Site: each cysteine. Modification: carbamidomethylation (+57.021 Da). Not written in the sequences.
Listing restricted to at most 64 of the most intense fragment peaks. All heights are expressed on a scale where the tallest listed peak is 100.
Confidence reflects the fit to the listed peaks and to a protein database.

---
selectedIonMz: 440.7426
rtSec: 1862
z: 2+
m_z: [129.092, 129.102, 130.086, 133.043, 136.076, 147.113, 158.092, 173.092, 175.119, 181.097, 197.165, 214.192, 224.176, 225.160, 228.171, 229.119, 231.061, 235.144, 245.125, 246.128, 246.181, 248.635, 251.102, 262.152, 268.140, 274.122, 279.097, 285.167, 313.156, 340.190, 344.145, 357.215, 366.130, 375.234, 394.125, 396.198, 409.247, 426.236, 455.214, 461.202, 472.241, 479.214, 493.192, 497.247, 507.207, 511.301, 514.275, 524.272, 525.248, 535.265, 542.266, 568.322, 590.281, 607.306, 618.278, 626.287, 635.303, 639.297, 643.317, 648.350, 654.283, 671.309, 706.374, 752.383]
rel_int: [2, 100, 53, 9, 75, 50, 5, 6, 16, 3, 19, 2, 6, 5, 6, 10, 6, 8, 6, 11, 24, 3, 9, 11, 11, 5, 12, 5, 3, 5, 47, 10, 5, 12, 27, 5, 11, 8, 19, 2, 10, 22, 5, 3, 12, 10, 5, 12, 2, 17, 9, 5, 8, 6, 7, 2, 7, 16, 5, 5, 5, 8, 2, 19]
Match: KLDDYVK [0.99]
Mods: none; Calculated mass: 879.4702 Da; Mass error: +0.5 ppm; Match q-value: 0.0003; Protein: Coenzyme A disulfide reductase, putative (TDE_0153, Q73RD6); Position in protein: 143-149; Protein's organism: Treponema denticola; Observed mass: 879.471 Da; Residues whose order the peaks leave open: none
Labelled peaks: 129.102 [y1-H2O] | 136.076 [immonium Y] | 130.086 [y1-NH3] | 147.113 [y1] | 344.145 [int(LDD)] | 394.125 [int(DDY)] | 246.181 [y2] | 752.383 [y6] | 455.214 [b4-NH3] | 639.297 [y5] | 524.272 [y4] | 507.207 [int(LDDY)] | 409.247 [y3] | 472.241 [b4] | 357.215 [b3] | 618.278 [b5-NH3] | 635.303 [b5] | 607.306 [a5] | 228.171 [y2-H2O] | 224.176 [b2-H2O] | 340.190 [b3-NH3] | 225.160 [b2-NH3] | 493.192 [int(DDYV)] | 214.192 [a2]
Another precursor seems to contribute: QRQEELCLSR/3 at m/z 440.22, with 175.119 [y1] | 262.152 [y2] | 285.167 [b2] | 375.234 [y3] | 535.265 [y4] | 542.266 [b4] | 648.350 [y5] | 671.309 [b5]

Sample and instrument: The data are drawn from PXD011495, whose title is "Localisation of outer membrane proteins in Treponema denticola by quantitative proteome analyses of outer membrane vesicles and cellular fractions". Organism: Treponema denticola ATCC 35405. Conditions of this sample: strain: ATCC 35405. Proteins were digested with trypsin. Mass spectrometer: Q Exactive. Fragmentation method: HCD.